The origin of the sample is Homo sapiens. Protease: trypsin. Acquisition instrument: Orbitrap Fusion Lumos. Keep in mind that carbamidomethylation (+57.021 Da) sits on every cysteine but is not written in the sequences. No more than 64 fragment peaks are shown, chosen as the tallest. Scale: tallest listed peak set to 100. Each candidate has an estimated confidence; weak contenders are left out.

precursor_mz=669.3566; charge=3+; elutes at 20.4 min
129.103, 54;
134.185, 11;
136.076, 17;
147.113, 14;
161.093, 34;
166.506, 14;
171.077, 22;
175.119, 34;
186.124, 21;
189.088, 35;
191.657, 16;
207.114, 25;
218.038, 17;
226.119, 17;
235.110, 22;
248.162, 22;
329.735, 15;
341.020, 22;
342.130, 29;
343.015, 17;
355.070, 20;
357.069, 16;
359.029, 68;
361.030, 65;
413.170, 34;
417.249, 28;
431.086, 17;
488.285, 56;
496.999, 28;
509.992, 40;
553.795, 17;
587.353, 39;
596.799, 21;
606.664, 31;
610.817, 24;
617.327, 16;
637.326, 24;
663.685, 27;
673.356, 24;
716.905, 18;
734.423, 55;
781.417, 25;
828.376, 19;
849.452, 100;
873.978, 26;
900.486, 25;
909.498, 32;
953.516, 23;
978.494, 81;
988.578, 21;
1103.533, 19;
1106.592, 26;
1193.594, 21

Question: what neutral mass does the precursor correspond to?
M = (m/z − 1.00728) × 3 = 2005.048 Da.

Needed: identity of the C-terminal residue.
R, that is, arginine.

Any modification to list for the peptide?
Negative.

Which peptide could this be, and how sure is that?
{"TSAGKEVINKEDFVALER": "firm"}

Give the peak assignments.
{"y7": 849.45, "y8": 978.49, "y4": 488.29, "y6": 734.42, "y5": 587.35, "b2": 189.09, "a2": 161.09, "y1": 175.12, "y16++": 909.50, "y16+++": 606.66, "y3": 417.25, "precursor-NH3+++": 663.69, "y15++": 873.98, "y9": 1106.59, "y13++": 781.42, "b9": 900.49, "y10++": 610.82, "b7": 673.36, "b2-H2O": 171.08, "GK internal": 186.12, "y12++": 716.91, "y9++": 553.80}